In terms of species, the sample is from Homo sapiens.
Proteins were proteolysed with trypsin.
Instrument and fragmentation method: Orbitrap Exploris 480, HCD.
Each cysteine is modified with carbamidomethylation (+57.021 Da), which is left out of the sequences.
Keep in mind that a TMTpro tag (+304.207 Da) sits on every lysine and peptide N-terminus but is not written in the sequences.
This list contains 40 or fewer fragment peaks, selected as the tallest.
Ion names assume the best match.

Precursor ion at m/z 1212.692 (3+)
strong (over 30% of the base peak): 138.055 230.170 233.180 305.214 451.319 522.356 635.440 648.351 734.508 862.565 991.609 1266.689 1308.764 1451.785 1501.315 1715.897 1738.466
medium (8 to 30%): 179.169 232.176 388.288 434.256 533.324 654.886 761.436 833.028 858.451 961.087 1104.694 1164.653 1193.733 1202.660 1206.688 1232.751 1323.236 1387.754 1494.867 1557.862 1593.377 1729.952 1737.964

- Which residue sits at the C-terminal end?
  K = lysine.

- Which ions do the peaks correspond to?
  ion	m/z
y2	522.356
y1	451.319
y3	635.440
b3	648.351
b6	1308.764
b16^2	1451.785
b13^2	1266.689
y6	991.609
y4	734.508
intact tag	305.214
b17^2	1501.315
y5	862.565
b9	1715.897
b15^2	1387.754
y7	1104.694
b1	434.256
b12^2	1202.660
b6^2	654.886
b18^2	1557.862
y11^2	961.087
b5	1193.733
b14^2	1323.236
y8	1232.751
y14^2	1164.653
b9^2	858.451
b2	533.324
precursor-H2O^3	1206.688
y9^2	833.028
b19^2	1593.377
y17^2	1494.867
b4	761.436

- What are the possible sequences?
  EVDLKDYEDQQKQLEQVIAK
Confidence: 99%

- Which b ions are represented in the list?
  b1, b2, b3, b4, b5, b6, b9, b12, b13, b14, b15, b16, b17, b18 and b19.

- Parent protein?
  Fibrinogen alpha chain (FGA, P02671), residues 191 to 210.

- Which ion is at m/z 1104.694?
  Identity of m/z 1104.694: y7 - the last 7 residues (LEQVIAK), charge 1+.

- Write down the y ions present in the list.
  y1, y2, y3, y4, y5, y6, y7, y8, y9, y11, y14 and y17.